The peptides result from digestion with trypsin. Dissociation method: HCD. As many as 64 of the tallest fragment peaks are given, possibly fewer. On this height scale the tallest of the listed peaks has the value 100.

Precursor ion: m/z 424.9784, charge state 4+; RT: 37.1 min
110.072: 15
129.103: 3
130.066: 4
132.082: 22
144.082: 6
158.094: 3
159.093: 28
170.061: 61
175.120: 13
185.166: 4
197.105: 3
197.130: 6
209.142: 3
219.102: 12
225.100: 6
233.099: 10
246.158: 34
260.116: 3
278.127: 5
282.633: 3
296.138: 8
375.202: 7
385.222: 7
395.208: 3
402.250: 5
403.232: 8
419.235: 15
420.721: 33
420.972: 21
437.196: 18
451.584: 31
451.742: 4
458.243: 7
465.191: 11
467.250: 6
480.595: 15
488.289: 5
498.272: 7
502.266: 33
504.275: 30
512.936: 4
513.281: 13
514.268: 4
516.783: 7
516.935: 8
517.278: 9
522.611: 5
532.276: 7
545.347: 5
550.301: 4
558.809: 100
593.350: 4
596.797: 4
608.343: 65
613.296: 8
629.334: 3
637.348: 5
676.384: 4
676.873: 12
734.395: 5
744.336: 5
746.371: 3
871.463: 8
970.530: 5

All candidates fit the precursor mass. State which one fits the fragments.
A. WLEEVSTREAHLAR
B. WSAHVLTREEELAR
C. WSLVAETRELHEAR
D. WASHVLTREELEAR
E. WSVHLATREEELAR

Select D (WASHVLTREELEAR).

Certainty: 0.99
Peak annotations: 110.072 -> imm. H | 158.094 -> y1-17 | 159.093 -> imm. W | 175.120 -> y1 | 197.105 -> int(SH-28) | 225.100 -> int(SH) | 246.158 -> y2 | 278.127 -> int(ASH-18) | 296.138 -> int(ASH) | 375.202 -> y3 | 395.208 -> int(ASHV) | 420.721 -> precursor-17^4+ | 420.972 -> precursor-17^4+ iso1 | 451.584 -> y11^3+ | 451.742 -> y7^2+ | 480.595 -> y12^3+ | 488.289 -> y4 | 502.266 -> y8^2+ | 504.275 -> y13^3+ | 532.276 -> b9-17^2+ | 550.301 -> y9-17^2+ | 558.809 -> y9^2+ | 596.797 -> b10-17^2+ | 608.343 -> y10^2+ | 676.873 -> y11^2+ | 746.371 -> y6